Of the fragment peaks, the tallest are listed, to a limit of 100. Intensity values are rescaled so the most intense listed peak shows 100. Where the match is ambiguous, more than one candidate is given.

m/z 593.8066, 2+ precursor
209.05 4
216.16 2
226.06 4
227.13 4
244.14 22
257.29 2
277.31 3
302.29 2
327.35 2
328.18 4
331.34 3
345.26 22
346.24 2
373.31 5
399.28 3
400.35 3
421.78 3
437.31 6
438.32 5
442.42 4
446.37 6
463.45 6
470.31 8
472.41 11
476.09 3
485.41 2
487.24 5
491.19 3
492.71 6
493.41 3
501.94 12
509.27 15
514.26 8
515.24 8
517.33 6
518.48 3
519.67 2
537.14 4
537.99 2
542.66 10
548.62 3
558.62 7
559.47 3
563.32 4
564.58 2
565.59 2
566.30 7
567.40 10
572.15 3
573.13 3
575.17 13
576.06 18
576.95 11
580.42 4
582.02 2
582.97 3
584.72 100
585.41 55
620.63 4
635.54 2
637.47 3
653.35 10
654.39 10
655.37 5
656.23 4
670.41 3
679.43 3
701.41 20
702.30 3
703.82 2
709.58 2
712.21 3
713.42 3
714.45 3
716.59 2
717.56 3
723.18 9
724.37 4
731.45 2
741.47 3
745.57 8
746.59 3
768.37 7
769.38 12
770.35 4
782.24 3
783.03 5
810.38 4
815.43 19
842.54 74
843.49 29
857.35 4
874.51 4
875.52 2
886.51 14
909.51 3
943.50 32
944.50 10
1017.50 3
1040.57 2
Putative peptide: NETPDLATGLR - 99%
Modifications: none | Formula: C49H83N15O19 | Explained intensity: 42% | Bonds covered: 5 of 10 | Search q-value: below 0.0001 | Order not fixed by the main ion series: N1-E2, D5-L6, T8-R11
Ion assignments: a(2) (216.16); b(2)-H2O (226.06); b(2) (244.14); y(3) or b(3) (345.26); y(4) (446.37); y(9) 2+ (472.41); y(5) (517.33); y(5) M+1 (518.48); p-H2O 2+ (584.72); b(6)-NH3 (653.35); b(6) (670.41); b(7) (741.47); y(7) (745.57); y(7) M+1 (746.59); y(8) (842.54); y(8) M+1 (843.49); y(9) (943.50); y(9) M+1 (944.50)

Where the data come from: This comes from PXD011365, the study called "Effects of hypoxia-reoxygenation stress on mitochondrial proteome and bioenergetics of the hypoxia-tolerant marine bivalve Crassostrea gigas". Sample from Magallana gigas. Conditions of this sample: material: gill mitochondria; extract: phosphoprotein-enriched mitochondrial proteins. enzyme=trypsin. Fragment masses are of low resolution, good to about 0.5 m/z.